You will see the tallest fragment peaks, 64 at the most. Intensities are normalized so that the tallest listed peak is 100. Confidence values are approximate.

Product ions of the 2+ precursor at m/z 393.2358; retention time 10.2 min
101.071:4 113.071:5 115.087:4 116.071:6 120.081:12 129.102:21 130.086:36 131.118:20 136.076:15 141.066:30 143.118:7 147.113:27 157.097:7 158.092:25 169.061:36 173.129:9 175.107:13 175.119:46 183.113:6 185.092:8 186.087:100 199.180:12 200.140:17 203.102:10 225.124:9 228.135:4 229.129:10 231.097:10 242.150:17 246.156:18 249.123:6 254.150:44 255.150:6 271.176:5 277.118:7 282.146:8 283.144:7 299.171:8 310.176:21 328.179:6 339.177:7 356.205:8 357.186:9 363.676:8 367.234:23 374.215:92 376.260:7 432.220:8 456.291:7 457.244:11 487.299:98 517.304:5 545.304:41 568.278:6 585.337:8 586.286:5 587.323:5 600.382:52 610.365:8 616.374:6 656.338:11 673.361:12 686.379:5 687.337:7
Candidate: ANIIQAR
Reliability: 0.60
Alternatives: ANLLQAR - 0.35
The I/L forms fit the peaks equally well.
Observed mass: 784.457 Da
Interpreted peaks, assuming the first:
imm(Q): 101.071
a2: 158.092
b2-NH3: 169.061
y1: 175.119
b2: 186.087
int(NI-CO): 200.140
int(NI): 228.135
y2-NH3: 229.129
int(IQ): 242.150
y2: 246.156
a3: 271.176
b3-NH3: 282.146
b3: 299.171
y3-H2O: 356.205
y3-NH3: 357.186
y3: 374.215
y4: 487.299
y5: 600.382

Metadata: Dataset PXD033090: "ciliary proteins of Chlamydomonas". Taxonomy: Chlamydomonas reinhardtii. Sample details: strain: 21gr (CC-1690, mt+); genotype: wild type; material: cilia. The protease used was trypsin. How were the spectra acquired? On Q Exactive HF, using HCD.